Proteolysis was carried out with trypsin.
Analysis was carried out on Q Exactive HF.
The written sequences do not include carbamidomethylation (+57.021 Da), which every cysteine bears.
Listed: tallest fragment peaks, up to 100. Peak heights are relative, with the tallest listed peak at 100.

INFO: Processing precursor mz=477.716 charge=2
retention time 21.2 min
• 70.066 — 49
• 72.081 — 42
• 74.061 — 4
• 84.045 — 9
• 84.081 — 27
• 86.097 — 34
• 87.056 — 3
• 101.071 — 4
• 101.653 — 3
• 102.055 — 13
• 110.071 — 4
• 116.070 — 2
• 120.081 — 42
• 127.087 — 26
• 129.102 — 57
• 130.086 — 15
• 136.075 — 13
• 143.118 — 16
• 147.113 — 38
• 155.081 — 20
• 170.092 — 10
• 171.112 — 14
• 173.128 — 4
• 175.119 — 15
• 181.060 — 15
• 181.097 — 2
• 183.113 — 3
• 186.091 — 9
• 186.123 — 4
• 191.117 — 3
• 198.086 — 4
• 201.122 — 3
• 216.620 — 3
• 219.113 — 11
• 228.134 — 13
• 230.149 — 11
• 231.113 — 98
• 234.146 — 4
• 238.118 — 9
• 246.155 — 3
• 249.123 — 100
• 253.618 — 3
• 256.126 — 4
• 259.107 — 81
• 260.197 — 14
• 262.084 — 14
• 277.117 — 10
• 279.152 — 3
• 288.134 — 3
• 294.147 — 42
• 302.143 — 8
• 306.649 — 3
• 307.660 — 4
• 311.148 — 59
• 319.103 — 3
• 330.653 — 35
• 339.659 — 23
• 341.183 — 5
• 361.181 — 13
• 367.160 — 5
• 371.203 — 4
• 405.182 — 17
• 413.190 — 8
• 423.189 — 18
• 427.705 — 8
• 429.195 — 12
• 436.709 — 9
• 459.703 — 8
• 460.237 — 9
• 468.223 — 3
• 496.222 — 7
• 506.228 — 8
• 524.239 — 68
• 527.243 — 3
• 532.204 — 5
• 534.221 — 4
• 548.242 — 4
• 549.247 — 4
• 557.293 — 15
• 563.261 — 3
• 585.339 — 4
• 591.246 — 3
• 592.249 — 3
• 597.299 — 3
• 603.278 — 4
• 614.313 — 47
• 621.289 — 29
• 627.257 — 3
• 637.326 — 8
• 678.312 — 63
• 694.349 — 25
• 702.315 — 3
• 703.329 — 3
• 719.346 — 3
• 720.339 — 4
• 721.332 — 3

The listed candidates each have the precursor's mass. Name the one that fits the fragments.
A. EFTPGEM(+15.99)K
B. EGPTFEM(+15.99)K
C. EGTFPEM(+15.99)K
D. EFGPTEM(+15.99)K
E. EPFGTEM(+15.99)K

D, sequence EFGPTEM(+15.99)K.

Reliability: 0.99
Assigned peaks: 147.11 -> y1, 294.15 -> y2, 423.19 -> y3, 524.24 -> y4, 621.29 -> y5, 311.15 -> y5^2, 678.31 -> y6, 339.66 -> y6^2, 413.19 -> y7^2, 277.12 -> b2, 129.10 -> y1-H2O, 130.09 -> y1-NH3, 230.15 -> y2-CH4SO, 405.18 -> y3-H2O, 460.24 -> y4-CH4SO, 506.23 -> y4-H2O, 253.62 -> y4-H2O^2, 557.29 -> y5-CH4SO, 603.28 -> y5-H2O, 279.15 -> y5-CH4SO^2, 302.14 -> y5-H2O^2, 614.31 -> y6-CH4SO, 307.66 -> y6-CH4SO^2, 330.65 -> y6-H2O^2, 259.11 -> b2-H2O, 102.06 -> a1, 249.12 -> a2, 127.09 -> internal GP-CO, 155.08 -> internal GP, 70.07 -> immonium P, 74.06 -> immonium T, 84.05 -> immonium E-H2O, 84.08 -> immonium K-NH3, 120.08 -> immonium F